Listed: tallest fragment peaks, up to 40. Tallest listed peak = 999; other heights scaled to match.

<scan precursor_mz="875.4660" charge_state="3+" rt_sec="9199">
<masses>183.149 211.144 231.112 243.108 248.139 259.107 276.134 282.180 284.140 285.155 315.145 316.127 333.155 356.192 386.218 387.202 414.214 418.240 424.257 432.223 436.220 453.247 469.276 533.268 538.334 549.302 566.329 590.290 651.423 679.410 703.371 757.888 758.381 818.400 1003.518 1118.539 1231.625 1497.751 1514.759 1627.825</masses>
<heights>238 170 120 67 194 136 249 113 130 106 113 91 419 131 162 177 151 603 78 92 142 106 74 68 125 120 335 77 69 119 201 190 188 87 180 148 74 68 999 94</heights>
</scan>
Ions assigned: 183.149 int PL-CO, 211.144 int PL, 243.108 int AGN, 248.139 a2, 259.107 b2-NH3, 276.134 b2, 282.180 int PLA, 284.140 int PW, 285.155 int GNL, 315.145 b3-H2O, 316.127 b3-NH3, 333.155 b3, 356.192 int LAGN, 414.214 b4-H2O, 418.240 y4, 432.223 b4, 453.247 int PLAGN, 566.329 int PLAGNL, 757.888 y13 2+, 1003.518 y9, 1118.539 y10, 1231.625 y11, 1514.759 y13
Shortlist:
1) QFGVPLAGNLIPWIDK(cm)DLGNGVSR (prob. 25%)
2) something unlisted (prob. 75%)
Observed mass: 2623.376 Da

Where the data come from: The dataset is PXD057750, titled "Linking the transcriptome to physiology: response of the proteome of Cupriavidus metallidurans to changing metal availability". The sample was sourced from Cupriavidus metallidurans CH34. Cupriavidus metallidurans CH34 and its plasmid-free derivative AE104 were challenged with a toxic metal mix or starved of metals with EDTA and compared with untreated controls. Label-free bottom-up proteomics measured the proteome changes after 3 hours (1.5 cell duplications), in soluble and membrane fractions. Recorded for this sample: medium: Tris-buffered mineral salt medium with sodium gluconate. The sample was digested using trypsin. Acquisition details: instrument Orbitrap Exploris 480, fragmentation HCD.